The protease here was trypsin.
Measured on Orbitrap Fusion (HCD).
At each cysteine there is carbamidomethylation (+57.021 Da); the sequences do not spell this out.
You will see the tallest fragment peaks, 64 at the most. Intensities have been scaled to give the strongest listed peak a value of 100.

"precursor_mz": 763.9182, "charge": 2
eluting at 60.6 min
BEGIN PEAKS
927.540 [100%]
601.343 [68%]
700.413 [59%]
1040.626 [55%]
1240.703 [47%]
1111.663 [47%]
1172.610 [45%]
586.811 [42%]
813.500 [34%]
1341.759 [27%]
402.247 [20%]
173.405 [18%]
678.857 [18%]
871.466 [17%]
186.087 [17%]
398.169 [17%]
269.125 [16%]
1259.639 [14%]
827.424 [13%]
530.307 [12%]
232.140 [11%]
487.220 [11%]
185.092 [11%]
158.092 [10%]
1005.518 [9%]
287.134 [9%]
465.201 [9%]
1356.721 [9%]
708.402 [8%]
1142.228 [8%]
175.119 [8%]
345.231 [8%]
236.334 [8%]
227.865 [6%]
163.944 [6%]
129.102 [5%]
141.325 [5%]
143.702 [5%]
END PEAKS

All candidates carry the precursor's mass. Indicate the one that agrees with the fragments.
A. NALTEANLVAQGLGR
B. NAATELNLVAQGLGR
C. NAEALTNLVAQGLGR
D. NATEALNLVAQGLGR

Answer: D
Count the b and y ions that match: 12 for A, 14 for B, 12 for C and 17 for D.

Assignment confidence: secure
Fragment matches: 158.092 (a2), 175.119 (y1), 186.087 (b2), 232.140 (y2), 269.125 (b3-H2O), 287.134 (b3), 345.231 (y3), 398.169 (b4-H2O), 402.247 (y4), 487.220 (b5), 530.307 (y5), 601.343 (y6), 700.413 (y7), 813.500 (y8), 827.424 (b8), 927.540 (y9), 1040.626 (y10), 1111.663 (y11), 1240.703 (y12), 1341.759 (y13)
Further peaks fit a co-eluting peptide: VAPSPGFYVSYIAR (2+), giving 708.402 (y6), 871.466 (y7), 1172.610 (y10), 1259.639 (y11)